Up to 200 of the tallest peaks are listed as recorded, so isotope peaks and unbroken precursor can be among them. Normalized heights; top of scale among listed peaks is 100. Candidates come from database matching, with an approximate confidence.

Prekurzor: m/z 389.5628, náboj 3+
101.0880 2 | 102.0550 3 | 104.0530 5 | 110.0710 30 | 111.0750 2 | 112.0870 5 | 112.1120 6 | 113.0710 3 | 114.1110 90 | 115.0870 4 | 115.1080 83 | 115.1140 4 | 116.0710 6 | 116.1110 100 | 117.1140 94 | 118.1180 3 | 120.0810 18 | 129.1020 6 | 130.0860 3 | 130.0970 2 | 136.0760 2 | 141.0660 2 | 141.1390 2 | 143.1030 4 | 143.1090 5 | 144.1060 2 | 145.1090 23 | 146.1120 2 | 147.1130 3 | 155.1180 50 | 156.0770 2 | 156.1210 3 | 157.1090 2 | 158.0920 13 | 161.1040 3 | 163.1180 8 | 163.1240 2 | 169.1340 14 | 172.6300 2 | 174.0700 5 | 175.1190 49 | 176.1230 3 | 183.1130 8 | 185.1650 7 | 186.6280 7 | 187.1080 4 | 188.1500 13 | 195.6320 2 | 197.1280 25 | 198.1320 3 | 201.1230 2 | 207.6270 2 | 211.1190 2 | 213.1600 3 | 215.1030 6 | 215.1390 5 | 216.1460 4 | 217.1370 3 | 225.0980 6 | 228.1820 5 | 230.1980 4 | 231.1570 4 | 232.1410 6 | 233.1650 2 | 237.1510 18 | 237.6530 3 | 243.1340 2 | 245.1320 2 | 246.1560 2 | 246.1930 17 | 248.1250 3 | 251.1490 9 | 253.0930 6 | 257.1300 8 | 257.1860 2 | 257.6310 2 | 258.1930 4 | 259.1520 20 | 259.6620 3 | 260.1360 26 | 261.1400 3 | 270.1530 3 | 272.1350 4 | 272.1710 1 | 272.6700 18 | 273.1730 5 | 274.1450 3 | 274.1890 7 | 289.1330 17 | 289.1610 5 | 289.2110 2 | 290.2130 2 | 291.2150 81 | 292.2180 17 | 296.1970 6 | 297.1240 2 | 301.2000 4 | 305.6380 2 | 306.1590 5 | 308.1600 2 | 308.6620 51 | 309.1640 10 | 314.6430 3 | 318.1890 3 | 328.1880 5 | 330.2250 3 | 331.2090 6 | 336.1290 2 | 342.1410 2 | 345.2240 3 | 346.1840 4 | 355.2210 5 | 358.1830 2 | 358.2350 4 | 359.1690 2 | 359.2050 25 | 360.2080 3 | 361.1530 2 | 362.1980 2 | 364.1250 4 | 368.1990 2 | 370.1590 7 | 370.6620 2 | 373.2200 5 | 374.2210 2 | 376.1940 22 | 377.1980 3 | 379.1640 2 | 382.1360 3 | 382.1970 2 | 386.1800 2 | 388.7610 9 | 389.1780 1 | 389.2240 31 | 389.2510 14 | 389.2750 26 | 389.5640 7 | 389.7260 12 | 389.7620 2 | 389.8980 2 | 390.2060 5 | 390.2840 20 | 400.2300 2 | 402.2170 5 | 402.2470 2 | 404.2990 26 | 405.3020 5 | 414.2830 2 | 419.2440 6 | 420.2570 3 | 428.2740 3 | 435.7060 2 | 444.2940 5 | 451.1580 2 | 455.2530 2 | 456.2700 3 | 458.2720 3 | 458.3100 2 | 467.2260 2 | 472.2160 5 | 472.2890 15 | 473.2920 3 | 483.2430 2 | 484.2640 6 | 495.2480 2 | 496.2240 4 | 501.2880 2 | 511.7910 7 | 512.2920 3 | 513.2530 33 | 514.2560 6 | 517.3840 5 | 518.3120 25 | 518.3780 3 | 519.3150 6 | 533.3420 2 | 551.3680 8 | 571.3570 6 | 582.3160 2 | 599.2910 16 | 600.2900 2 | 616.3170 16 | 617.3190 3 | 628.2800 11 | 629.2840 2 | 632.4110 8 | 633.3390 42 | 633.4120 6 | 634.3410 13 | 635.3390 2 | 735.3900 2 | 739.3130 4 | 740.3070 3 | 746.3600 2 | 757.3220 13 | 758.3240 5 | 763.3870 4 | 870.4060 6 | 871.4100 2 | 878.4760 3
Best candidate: (itraq4)-AREDFIK(itraq4) (prob. 0.99)
Modifications: an iTRAQ 4-plex tag on the N-terminus and an iTRAQ 4-plex tag on K7 | Precursor error: -2.8 ppm | Matched intensity: 40% | Bond coverage: 6 of 6 | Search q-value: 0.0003 | Residues whose order the peaks leave open: none
Peaks accounted for: immonium E = 102.0550; immonium R-NH3 = 112.0870; tag reporter = 114.1110; tag reporter = 115.1080; tag reporter = 115.1140; tag reporter = 116.1110; tag reporter = 117.1140; tag reporter isotope = 118.1180; immonium F = 120.0810; tag ion = 145.1090; tag ion isotope = 146.1120; b2++ = 186.6280; a1 = 188.1500; b1 = 216.1460; b3++ = 251.1490; y1-NH3 = 274.1890; y1 = 291.2150; y1 isotope = 292.2180; b4++ = 308.6620; b4++ isotope = 309.1640; b2-NH3 = 355.2210; b5++ = 382.1970; parent+++ = 389.5640; parent+++ isotope = 389.8980; y2 = 404.2990; y2 isotope = 405.3020; b3-NH3 = 484.2640; b3 = 501.2880; y3 = 551.3680; b4-NH3 = 599.2910; b4-NH3 isotope = 600.2900; b4 = 616.3170; b4 isotope = 617.3190; a5 = 735.3900; b5-NH3 = 746.3600; b5 = 763.3870

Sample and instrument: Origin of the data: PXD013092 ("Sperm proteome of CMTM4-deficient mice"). The specimen is from Mus musculus. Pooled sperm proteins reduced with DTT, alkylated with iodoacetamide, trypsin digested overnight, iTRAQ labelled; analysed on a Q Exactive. Sample conditions: material: sperm; itraq mix: Cmtm4 knockout and wild type. Protein cleavage by trypsin. The instrument in this experiment was Q Exactive.